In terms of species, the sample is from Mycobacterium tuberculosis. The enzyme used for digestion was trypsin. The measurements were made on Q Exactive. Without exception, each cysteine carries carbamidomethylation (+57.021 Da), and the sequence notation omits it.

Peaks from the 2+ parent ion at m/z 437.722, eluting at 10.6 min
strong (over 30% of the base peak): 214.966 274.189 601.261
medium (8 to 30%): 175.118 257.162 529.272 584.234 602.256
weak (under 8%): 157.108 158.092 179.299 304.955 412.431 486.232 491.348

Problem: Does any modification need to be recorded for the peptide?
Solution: No modification to report.

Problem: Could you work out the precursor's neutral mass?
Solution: 873.429 Da, found by subtracting 1.00728 from the m/z and multiplying the difference by 2.

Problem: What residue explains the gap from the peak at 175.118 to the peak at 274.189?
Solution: The two peaks differ by 99.071; this matches valine (V), residue mass 99.068.

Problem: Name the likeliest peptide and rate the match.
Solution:
#1 REEADVR (firm)

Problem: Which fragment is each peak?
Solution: 175.118 is y1, 274.189 is y2, 486.232 is b4, 601.261 is b5, 157.108 is y1-H2O, 158.092 is y1-NH3, 257.162 is y2-NH3, 584.234 is b5-NH3

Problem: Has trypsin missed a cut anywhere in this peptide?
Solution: Yes: after R1 (1 in all).

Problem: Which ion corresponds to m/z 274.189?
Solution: At m/z 274.189: y2, corresponding to the last 2 residues (VR), charge 1+.

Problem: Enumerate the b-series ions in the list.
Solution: b4 and b5.